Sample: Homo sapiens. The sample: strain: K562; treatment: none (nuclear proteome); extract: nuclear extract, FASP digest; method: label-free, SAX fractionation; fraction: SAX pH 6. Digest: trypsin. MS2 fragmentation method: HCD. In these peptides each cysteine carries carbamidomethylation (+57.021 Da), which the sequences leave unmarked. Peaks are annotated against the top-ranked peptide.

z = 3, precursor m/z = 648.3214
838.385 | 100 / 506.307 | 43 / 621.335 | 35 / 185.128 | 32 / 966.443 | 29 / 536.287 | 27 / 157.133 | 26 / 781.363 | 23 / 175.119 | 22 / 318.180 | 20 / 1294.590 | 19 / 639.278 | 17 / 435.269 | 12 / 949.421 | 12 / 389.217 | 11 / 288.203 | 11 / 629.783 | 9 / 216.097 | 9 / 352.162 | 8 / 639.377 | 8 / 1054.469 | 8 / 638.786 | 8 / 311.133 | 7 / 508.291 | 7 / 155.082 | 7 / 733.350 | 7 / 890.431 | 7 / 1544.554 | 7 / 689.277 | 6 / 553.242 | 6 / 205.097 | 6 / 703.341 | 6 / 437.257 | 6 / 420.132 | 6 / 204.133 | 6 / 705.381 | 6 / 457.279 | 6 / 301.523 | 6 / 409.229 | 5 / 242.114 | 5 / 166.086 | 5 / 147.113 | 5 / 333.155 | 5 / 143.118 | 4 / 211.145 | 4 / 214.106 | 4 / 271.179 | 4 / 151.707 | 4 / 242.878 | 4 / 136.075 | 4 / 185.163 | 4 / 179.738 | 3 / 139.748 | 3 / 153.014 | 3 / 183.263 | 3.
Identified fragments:
  155.08 internal-PG
  157.13 a2
  175.12 y1
  185.13 b2
  205.10 internal-GF
  216.10 internal-SQ
  242.11 internal-PGS
  271.18 y2-17
  288.20 y2
  318.18 internal-IGF
  352.16 internal-GFF
  389.22 internal-AIGF
  435.27 y3
  506.31 y4
  621.34 y5
  638.79 y12-18(2+)
  639.28 y12-17(2+)
  781.36 y6
  838.39 y7
  949.42 y8-17
  966.44 y8
  1294.59 y12
Peptide call: LAIGFFPGSSQGCDAFLR (0.99)
Mods: only the fixed ones; Theoretical neutral mass: 1941.9407 Da; Mass error: +0.8 ppm; Backbone bonds with an ion: 10 of 17; Protein match: Lysine-specific demethylase 4B (KDM4B, O94953); Position in protein: 223-240; Organism: Homo sapiens; Residues the ladder does not order: L1-A2, I3-F6, P7-S10